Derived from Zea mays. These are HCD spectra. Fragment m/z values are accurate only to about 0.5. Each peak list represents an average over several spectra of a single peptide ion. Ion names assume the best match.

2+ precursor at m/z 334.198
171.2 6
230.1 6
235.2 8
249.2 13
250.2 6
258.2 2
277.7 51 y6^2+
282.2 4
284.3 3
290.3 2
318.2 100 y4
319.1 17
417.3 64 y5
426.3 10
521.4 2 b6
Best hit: LHVGGGK
Conf.: 99%
Calculated mass: 666.3813 Da